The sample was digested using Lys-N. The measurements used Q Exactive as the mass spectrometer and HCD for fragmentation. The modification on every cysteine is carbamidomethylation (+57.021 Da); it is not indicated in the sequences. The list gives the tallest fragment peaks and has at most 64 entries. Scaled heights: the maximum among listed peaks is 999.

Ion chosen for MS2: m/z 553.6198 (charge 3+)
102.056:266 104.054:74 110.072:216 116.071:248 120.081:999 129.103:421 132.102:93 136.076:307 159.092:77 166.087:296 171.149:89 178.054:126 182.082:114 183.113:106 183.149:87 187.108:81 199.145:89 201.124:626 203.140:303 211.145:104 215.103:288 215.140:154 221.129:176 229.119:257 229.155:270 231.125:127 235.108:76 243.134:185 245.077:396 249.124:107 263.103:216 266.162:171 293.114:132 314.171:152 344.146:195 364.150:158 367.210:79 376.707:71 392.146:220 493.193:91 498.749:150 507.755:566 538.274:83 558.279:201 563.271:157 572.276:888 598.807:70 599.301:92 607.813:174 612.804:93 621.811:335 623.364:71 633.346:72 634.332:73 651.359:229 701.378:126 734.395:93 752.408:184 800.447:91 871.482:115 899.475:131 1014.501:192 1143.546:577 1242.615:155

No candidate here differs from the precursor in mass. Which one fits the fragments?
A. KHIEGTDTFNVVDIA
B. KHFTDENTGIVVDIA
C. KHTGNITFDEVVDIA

Answer: C

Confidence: near certain, 99%
Identified fragments:
y2	203.140
b2	266.162
b3	367.210
b5	538.274
b6	651.359
b7	752.408
b7^2	376.707
b8	899.475
b9	1014.501
b9^2	507.755
b10	1143.546
b10^2	572.276
b11	1242.615
b11^2	621.811
b6-18	633.346
b6-17	634.332
b7-18	734.395
b9-18^2	498.749
b10-18^2	563.271
b11-18^2	612.804
a6	623.364
a8	871.482
int VV-28	171.149
int VD-28	187.108
int VV	199.145
int EV-28	201.124
int VD	215.103
int IT	215.140
int TF-28	221.129
int EV	229.119
int FD-28	235.108
int DE	245.077
int TF	249.124
int FD	263.103
int VVD	314.171
int DEV	344.146
int TFD	364.150
int FDE	392.146
int TFDE	493.193
immonium E	102.056
immonium H	110.072
immonium F	120.081